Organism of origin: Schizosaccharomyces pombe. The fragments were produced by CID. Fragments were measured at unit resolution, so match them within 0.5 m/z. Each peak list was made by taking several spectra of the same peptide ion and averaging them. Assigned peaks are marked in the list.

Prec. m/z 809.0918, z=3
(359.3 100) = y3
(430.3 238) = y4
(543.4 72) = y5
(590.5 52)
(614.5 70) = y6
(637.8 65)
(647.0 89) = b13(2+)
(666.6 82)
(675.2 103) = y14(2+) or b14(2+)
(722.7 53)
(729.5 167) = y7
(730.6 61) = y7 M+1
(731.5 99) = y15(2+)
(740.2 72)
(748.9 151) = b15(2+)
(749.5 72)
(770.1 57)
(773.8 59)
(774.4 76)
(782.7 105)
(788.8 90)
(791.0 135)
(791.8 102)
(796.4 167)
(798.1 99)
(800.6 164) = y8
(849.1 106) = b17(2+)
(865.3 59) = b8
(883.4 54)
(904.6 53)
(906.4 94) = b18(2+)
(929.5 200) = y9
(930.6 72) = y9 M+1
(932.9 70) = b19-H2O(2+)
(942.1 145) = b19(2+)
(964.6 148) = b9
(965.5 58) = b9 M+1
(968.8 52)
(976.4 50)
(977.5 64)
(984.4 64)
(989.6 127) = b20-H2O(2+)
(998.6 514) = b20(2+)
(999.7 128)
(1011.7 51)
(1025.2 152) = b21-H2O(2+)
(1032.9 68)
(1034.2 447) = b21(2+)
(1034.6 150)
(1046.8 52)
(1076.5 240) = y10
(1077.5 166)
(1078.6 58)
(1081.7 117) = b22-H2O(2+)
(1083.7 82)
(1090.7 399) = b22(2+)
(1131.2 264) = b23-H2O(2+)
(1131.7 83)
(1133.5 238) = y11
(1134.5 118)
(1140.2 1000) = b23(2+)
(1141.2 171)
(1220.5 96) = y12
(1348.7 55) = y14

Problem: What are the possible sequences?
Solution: VHEVGDDLVIGASGFEADALALVK [0.99]

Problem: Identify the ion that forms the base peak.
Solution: m/z 1140.2 is b23(2+): the first 23 residues (VHEVGDDLVIGASGFEADALALV), charge 2+.

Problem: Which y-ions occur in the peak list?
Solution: y3, y4, y5, y6, y7, y8, y9, y10, y11, y12, y14 and y15.